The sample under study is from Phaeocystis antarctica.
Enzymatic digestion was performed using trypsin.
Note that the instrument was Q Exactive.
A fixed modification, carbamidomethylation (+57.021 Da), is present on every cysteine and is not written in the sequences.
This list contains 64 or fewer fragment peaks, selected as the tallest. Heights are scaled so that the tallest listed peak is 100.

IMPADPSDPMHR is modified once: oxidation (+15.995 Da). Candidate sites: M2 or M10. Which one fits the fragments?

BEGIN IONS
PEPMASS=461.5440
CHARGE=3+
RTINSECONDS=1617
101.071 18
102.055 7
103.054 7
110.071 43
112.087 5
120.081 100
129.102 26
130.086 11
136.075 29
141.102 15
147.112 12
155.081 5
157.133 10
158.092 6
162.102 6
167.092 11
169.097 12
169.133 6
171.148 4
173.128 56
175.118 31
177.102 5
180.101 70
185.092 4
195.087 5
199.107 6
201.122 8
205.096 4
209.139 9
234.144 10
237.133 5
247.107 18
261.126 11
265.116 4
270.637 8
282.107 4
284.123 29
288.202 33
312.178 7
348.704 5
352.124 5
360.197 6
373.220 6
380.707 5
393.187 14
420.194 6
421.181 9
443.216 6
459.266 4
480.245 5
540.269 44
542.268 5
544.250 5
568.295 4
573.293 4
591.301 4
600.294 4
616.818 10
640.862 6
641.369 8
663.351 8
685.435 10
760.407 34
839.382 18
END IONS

The residue carrying it is M2: IM[Oxidation]PADPSDPMHR. A modification at M2 accounts for b_2 at 261.126, y_4 at 540.269 and y_7 at 839.382, whereas one at M10 does not.

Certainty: 0.99
Interpreted peaks:
- imm H, 110.07
- imm R-NH3, 112.09
- y_1-NH3, 158.09
- y_1, 175.12
- b_2, 261.13
- y_4++, 270.64
- int PAD, 284.12
- y_2, 312.18
- y_7++, 420.19
- y_3, 443.22
- b_5-CH4SO, 480.25
- y_4, 540.27
- y_7, 839.38